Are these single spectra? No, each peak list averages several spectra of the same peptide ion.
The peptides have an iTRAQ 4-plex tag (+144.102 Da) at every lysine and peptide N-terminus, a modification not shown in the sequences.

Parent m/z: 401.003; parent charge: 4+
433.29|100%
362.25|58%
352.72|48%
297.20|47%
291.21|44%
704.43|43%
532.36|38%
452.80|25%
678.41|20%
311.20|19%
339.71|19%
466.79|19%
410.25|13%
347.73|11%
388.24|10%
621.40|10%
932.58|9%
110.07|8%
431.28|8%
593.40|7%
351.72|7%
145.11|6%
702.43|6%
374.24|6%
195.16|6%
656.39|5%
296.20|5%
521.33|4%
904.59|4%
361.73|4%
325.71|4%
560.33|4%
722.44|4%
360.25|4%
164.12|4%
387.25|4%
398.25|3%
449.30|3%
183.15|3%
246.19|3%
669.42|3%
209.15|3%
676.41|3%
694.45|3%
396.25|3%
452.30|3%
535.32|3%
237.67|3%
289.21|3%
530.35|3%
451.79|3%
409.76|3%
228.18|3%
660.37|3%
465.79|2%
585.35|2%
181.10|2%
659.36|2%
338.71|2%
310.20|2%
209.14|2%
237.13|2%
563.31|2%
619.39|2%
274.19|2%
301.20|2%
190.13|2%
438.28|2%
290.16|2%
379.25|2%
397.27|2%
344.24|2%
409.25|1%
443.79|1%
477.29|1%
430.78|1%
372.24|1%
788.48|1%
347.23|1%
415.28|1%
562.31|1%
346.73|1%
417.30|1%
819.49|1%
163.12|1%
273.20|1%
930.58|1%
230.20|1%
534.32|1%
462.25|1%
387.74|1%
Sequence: KGFTPLHVAAK
Est. probability: 0.99
Mods: only the fixed ones | Molecular formula: C67[13C]9H125N18[15N]3O16 | Monoisotopic mass: 1599.9826 Da | Matched intensity: 62% | Backbone bonds with an ion: 10 of 10 | Order not shown by the fragments: none
Matched peaks: 110.07 [immonium H]; 145.11 [tag ion]; 209.14 [int(HV-CO)]; 209.15 [b1 2+]; 237.13 [int(HV)]; 237.67 [b2 2+]; 273.20 [y1-H2O]; 274.19 [y1-NH3]; 291.21 [y1]; 311.20 [b3 2+]; 344.24 [y2-H2O]; 352.72 [b4-H2O 2+]; 361.73 [b4 2+]; 362.25 [y2]; 410.25 [b5 2+]; 415.28 [y3-H2O]; 417.30 [b1]; 433.29 [y3]; 466.79 [b6 2+]; 532.36 [y4]; 535.32 [b7 2+]; 593.40 [a3]; 621.40 [b3]; 669.42 [y5]; 694.45 [a4]; 704.43 [b4-H2O]; 722.44 [b4]; 819.49 [b5]; 904.59 [a6]; 932.58 [b6]

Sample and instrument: The material is from Plasmodium falciparum. Ion dissociation was performed by HCD.